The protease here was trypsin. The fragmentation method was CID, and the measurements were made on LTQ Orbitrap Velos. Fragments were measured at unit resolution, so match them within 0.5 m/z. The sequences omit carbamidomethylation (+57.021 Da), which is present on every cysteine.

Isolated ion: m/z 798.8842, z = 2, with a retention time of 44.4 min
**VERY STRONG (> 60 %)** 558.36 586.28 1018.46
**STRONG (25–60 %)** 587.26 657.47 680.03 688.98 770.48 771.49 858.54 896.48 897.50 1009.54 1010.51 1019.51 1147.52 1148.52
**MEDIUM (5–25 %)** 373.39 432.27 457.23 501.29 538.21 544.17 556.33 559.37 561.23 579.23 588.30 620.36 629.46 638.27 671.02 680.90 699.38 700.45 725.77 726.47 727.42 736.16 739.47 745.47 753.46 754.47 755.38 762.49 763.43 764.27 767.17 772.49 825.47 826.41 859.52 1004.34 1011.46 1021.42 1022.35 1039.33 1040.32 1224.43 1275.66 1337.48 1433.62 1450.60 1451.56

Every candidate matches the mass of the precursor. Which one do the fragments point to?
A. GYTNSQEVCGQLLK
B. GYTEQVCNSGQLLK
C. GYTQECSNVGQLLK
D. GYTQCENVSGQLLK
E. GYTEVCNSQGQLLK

GYTQECSNVGQLLK, listed as C. For the b and y ions, the match counts are 12 for A, 13 for B, 19 for C, 14 for D and 11 for E.

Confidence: almost certain
Fragment annotation:
373.39 → y3
432.27 → b4-H2O
501.29 → y4
558.36 → y5
559.37 → y5 M+1
561.23 → b5-H2O
579.23 → b5
629.46 → y11-H2O++
638.27 → y11++
657.47 → y6
688.98 → y12++
753.46 → y7-H2O
770.48 → y13++
771.49 → y7
772.49 → y7 M+1
858.54 → y8
859.52 → y8 M+1
1018.46 → y9
1019.51 → y9 M+1
1021.42 → b9-H2O
1022.35 → b9-NH3
1039.33 → b9
1040.32 → b9 M+1
1147.52 → y10
1148.52 → y10 M+1
1224.43 → b11
1275.66 → y11
1337.48 → b12
1433.62 → b13-NH3
1450.60 → b13
1451.56 → b13 M+1